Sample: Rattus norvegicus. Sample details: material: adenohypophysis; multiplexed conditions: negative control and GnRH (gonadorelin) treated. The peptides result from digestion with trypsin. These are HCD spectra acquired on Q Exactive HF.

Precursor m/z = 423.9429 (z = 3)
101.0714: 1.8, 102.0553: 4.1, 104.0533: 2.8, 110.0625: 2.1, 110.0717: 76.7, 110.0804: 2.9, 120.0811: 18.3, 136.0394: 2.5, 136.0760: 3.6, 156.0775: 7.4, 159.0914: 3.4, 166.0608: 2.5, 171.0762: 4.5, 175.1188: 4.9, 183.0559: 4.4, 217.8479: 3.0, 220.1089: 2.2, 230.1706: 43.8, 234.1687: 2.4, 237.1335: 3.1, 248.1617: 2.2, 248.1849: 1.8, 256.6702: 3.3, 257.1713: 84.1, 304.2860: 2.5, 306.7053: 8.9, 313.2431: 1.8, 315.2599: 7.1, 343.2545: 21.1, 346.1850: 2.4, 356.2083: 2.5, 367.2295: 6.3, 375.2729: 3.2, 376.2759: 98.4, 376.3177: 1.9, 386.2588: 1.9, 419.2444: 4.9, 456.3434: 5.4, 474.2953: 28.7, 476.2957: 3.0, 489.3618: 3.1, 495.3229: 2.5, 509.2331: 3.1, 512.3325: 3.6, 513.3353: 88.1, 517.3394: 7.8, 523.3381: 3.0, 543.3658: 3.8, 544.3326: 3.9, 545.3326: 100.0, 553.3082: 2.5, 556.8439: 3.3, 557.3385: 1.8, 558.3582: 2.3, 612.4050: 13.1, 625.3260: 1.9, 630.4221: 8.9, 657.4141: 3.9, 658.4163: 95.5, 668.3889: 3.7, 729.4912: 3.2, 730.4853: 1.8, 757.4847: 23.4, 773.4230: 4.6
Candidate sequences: {"(+229.16)-LMALVHK(+229.16)": "secure, 99%"}
PTMs: a TMT 6/10/11-plex tag on the N-terminus and a TMT 6/10/11-plex tag on K7 | Mass error: +1.9 ppm | Matched intensity: 82% | Observed mass: 1268.807 Da
Fragment annotation:
101.0714: 1.8 "?", 102.0553: 4.1 "?", 104.0533: 2.8 "M immonium", 110.0625: 2.1 "?", 110.0717: 76.7 "H immonium", 110.0804: 2.9 "?", 120.0811: 18.3 "?", 136.0394: 2.5 "?", 136.0760: 3.6 "?", 156.0775: 7.4 "?", 159.0914: 3.4 "?", 166.0608: 2.5 "?", 171.0762: 4.5 "?", 175.1188: 4.9 "?", 183.0559: 4.4 "?", 217.8479: 3.0 "?", 220.1089: 2.2 "?", 230.1706: 43.8 "cleaved tag", 234.1687: 2.4 "?", 237.1335: 3.1 "internal VH", 248.1617: 2.2 "?", 248.1849: 1.8 "?", 256.6702: 3.3 "?", 257.1713: 84.1 "y2^2+", 304.2860: 2.5 "?", 306.7053: 8.9 "y3^2+", 313.2431: 1.8 "?", 315.2599: 7.1 "a1", 343.2545: 21.1 "b1", 346.1850: 2.4 "?", 356.2083: 2.5 "?", 367.2295: 6.3 "?", 375.2729: 3.2 "?", 376.2759: 98.4 "y1", 376.3177: 1.9 "?", 386.2588: 1.9 "?", 419.2444: 4.9 "?", 456.3434: 5.4 "?", 474.2953: 28.7 "b2", 476.2957: 3.0 "?", 489.3618: 3.1 "?", 495.3229: 2.5 "y2-18", 509.2331: 3.1 "?", 512.3325: 3.6 "?", 513.3353: 88.1 "y2", 517.3394: 7.8 "a3", 523.3381: 3.0 "?", 543.3658: 3.8 "?", 544.3326: 3.9 "?", 545.3326: 100.0 "b3", 553.3082: 2.5 "?", 556.8439: 3.3 "?", 557.3385: 1.8 "?", 558.3582: 2.3 "?", 612.4050: 13.1 "y3", 625.3260: 1.9 "?", 630.4221: 8.9 "a4", 657.4141: 3.9 "?", 658.4163: 95.5 "b4", 668.3889: 3.7 "?", 729.4912: 3.2 "a5", 730.4853: 1.8 "?", 757.4847: 23.4 "b5", 773.4230: 4.6 "?"